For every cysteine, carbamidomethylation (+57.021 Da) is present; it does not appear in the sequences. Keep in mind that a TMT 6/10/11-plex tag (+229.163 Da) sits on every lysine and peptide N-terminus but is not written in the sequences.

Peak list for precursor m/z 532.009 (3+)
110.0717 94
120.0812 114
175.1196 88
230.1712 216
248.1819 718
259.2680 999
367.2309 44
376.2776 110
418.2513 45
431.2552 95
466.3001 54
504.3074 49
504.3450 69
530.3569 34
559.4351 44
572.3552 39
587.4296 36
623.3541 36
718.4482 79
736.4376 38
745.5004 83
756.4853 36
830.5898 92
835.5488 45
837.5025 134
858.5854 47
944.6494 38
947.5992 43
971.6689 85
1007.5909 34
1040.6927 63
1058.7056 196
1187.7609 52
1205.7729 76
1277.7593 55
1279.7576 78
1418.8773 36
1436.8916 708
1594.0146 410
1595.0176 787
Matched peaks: y1 175.1196 | y5 623.3541 | y6 736.4376 | y9 1007.5909 | b1 587.4296 | b3 745.5004 | b4 858.5854 | b5 971.6689 | b6 1058.7056 | b7 1205.7729 | b6-H2O 1040.6927 | b7-H2O 1187.7609 | a1 559.4351 | a4 830.5898 | precursor 1594.0146 | imm(F) 120.0812 | tag ion 230.1712 | precursor+i 1595.0176
Peptide call: KASILSFLTR
Confidence: 0.99
Modified residues: only the fixed ones
Formula: C68[13C]8H130N16[15N]2O18
Bonds covered: 7 of 9
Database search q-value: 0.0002
Protein match: Probable aminopeptidase YbaC (ybaC, P70981)
Order not fixed by the main ion series: A2-S3, L8-T9

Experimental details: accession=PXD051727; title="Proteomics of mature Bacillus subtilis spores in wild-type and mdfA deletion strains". The sample derives from Bacillus subtilis PY79. The sample: strain: PY79; material: mature spores; extract: high pH reversed-phase peptide fraction; fraction: 8. The protein sample was treated with trypsin for digestion. Which instrument? Orbitrap Fusion.